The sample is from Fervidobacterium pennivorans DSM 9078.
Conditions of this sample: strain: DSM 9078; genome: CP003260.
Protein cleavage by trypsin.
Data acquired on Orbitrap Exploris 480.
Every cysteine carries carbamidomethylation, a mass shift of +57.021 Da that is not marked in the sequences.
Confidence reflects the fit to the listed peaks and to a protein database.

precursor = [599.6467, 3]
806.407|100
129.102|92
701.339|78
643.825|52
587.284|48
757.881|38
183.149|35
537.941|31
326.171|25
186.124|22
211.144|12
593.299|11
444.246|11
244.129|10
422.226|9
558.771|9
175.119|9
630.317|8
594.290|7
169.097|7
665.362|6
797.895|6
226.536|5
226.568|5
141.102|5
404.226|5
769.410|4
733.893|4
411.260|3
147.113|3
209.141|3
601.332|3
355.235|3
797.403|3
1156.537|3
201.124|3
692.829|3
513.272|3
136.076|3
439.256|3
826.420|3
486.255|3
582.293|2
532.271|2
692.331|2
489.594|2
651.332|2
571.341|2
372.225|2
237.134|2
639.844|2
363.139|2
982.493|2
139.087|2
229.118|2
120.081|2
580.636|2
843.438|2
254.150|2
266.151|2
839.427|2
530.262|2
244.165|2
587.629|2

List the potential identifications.
  GKPLDLGGSEGRPEATGR | 99%

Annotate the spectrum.
169.097 is b2-NH3, 175.119 is y1, 183.149 is int(PL-CO), 186.124 is b2, 201.124 is int(LD-CO), 211.144 is int(PL), 229.118 is int(LD), 266.151 is b3-NH3, 326.171 is int(PLD), 404.226 is y4, 422.226 is y8++, 439.256 is int(PLDL), 530.262 is y10++, 537.941 is y16+++, 558.771 is y11++, 580.636 is y17+++, 587.284 is y12++, 630.317 is y6, 643.825 is y13++, 692.331 is y14-H2O++, 692.829 is y14-NH3++, 701.339 is y14++, 757.881 is y15++, 797.403 is y16-H2O++, 797.895 is y16-NH3++, 806.407 is y16++, 826.420 is y8-NH3, 843.438 is y8, 1156.537 is y12-NH3